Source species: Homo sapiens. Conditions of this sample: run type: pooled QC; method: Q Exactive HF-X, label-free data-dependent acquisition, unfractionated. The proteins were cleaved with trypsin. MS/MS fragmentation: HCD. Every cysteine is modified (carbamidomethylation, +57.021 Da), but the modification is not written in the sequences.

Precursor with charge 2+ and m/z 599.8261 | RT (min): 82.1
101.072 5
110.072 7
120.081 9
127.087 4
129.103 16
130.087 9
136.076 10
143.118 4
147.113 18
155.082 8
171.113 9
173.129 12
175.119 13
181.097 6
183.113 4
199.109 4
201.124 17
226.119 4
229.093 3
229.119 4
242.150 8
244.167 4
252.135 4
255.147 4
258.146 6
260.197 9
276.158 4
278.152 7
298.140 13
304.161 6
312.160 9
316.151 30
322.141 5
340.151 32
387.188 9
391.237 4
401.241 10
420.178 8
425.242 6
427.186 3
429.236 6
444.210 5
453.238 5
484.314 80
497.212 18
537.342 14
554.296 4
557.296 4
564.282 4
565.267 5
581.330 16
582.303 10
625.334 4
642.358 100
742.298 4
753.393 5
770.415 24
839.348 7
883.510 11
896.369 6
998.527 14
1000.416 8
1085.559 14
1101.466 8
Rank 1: LSDLQPQIER
Confidence: almost certain
Matched intensity: 39%
Bonds covered: 7 of 9
Organism: Homo sapiens
Observed mass: 1197.638 Da
Order not shown by the fragments: P6-I8
Peak annotations: 642.358 (y5); 316.151 (b3); 770.415 (y6); 201.124 (b2); 998.527 (y8); 1085.559 (y9); 298.140 (b3-H2O); 175.119 (y1); 173.129 (a2); 401.241 (a4); 429.236 (b4); 304.161 (y2); 753.393 (y6-NH3); 101.072 (immonium Q); 444.210 (int. SDLQ); 625.334 (y5-NH3); 557.296 (b5); 183.113 (b2-H2O)